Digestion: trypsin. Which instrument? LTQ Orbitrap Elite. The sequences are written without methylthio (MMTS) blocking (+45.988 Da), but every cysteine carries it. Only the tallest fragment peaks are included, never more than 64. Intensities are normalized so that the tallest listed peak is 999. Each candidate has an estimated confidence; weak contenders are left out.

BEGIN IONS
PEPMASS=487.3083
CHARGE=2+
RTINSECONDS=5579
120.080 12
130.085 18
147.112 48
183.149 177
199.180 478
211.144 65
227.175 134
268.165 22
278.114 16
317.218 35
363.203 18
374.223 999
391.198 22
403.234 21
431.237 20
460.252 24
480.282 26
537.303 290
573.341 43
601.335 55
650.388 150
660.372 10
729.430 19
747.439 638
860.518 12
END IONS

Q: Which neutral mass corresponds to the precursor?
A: 972.602 Da, obtained as 2 × (m/z − 1.00728).

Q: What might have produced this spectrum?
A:
1) LLPIGYGIK (confidence 99%)

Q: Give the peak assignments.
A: 130.085: y1-NH3 | 147.112: y1 | 183.149: int LP-CO | 199.180: a2 | 211.144: int LP | 227.175: b2 | 268.165: int PIG | 278.114: int GYG | 317.218: y3 | 374.223: y7^2 | 391.198: int IGYG | 480.282: y4 | 537.303: y5 | 601.335: int PIGYGI | 650.388: y6 | 747.439: y7 | 860.518: y8

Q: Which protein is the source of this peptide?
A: Elongation factor 1-beta (HPBE_LOCUS12981, A0A183FWW6), residues 145 to 153.

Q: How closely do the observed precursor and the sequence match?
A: +1.3 ppm, based on a calculated m/z of 487.3077.

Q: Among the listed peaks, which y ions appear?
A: y1, y3, y4, y5, y6, y7 and y8.